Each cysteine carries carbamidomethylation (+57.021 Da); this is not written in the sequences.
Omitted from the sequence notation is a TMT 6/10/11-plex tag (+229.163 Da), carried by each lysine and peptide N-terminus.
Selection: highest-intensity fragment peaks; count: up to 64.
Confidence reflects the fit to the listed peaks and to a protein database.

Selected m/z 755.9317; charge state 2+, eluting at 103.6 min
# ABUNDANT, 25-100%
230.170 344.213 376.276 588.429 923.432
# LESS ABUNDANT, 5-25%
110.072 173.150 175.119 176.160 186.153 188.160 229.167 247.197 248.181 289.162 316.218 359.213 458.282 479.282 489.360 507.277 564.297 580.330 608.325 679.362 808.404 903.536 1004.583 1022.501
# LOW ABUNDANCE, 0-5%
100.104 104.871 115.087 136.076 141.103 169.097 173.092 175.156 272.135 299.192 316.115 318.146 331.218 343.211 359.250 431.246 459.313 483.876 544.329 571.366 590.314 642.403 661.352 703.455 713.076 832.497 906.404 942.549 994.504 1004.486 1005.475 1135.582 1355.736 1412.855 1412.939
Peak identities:
* 376.28 = y1 +K
* 489.36 = y2 +I
* 588.43 = y3 +V
* 703.46 = y4 +D
* 832.50 = y5 +E
* 903.54 = y6 +A
* 1004.58 = y7 +T
* 344.21 = b1 +N
* 507.28 = b2 +Y
* 608.33 = b3 +T
* 679.36 = b4 +A
* 808.40 = b5 +E
* 923.43 = b6 +D
* 1022.50 = b7 +V
* 1135.58 = b8 +I
* 359.25 = y1-NH3
* 590.31 = b3-H2O
* 661.35 = b4-H2O
* 906.40 = b6-NH3
* 1004.49 = b7-H2O
* 1005.48 = b7-NH3
* 316.22 = a1
* 479.28 = a2
* 580.33 = a3
* 994.50 = a7
* 173.09 = internal-TA
* 316.12 = internal-AED
* 136.08 = imm(Y)
* 230.17 = whole tag
Best hit: NYTAEDVIK
Confidence: 99%
Also possible: none found
Mods: only the fixed ones
Calculated mass: 1509.8445 Da
Error: +2.9 ppm
Share of listed intensity explained: 76%
Cleavages seen: 8 of 8
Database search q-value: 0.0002
Residues whose order the peaks leave open: none

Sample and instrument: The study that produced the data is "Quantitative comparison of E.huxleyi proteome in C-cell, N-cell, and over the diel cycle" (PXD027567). The sample comes from Emiliania huxleyi. Proteins were proteolysed with trypsin. How were the spectra acquired? On Q Exactive HF, using HCD.